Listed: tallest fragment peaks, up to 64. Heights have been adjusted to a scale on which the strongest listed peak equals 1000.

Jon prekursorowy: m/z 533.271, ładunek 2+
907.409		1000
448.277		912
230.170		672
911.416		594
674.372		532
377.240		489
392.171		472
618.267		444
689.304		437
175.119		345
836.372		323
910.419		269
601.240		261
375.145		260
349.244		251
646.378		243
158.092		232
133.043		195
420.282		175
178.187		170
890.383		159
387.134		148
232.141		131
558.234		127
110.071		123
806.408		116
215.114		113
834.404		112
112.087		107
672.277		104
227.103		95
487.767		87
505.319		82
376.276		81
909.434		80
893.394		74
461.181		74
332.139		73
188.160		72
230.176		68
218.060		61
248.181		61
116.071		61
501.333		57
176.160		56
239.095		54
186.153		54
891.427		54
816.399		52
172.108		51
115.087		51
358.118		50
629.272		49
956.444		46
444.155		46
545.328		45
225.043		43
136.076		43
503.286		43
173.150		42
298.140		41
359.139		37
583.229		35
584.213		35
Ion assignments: 112.087 immonium R-NH3, 133.043 immonium C(cam), 158.092 y1-NH3, 175.119 y1, 215.114 y2-NH3, 218.060 int C(cam)G, 227.103 int PE, 230.170 tag ion, 232.141 y2, 298.140 int APE, 349.244 a1, 375.145 y3-NH3, 377.240 b1, 387.134 int PEC(cam), 392.171 y3, 420.282 a2, 444.155 int PEC(cam)G, 448.277 b2, 545.328 b3, 601.240 y5-NH3, 618.267 y5, 646.378 a4, 672.277 y6-NH3, 674.372 b4, 689.304 y6, 806.408 a5, 816.399 b5-H2O, 834.404 b5, 891.427 b6
Possible sequences:
1. (tmt)-FAPEC(cam)GR - confident
Mods: a TMT 6/10/11-plex tag on the N-terminus and carbamidomethylation on C5; Elemental formula: C43[13C]4H73N12[15N]O13S; Explained intensity: 62%; Protein's organism: Homo sapiens; Order not fixed by the main ion series: none

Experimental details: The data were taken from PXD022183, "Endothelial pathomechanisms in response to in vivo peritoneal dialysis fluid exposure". The material is from Homo sapiens. The digest was prepared with trypsin. Acquired on Q Exactive with HCD.